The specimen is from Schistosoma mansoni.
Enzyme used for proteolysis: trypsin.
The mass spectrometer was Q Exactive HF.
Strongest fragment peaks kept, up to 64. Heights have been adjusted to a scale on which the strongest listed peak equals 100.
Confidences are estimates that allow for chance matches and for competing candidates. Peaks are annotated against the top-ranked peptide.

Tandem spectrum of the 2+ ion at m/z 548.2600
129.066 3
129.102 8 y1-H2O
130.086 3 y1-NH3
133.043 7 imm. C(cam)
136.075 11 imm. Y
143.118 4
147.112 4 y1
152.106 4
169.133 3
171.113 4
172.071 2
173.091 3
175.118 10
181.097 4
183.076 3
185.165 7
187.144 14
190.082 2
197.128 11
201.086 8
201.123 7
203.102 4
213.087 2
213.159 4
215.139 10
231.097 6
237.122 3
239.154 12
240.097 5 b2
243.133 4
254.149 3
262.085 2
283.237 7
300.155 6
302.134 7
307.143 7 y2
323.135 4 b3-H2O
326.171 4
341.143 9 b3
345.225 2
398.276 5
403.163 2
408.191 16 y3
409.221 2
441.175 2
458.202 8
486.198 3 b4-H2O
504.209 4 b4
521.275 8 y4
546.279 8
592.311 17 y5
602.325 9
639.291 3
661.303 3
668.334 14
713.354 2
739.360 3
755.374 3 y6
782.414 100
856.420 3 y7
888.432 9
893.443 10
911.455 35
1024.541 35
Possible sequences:
1) [Gln->pyro-Glu]-QQTYAITC[Carbamidomethyl]K: 99%
Mods: cyclisation to pyroglutamate on the N-terminus and carbamidomethylation on C8
Explained intensity: 21%
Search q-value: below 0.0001
Neutral mass: 1094.505 Da
Order not shown by the fragments: Q1-Q2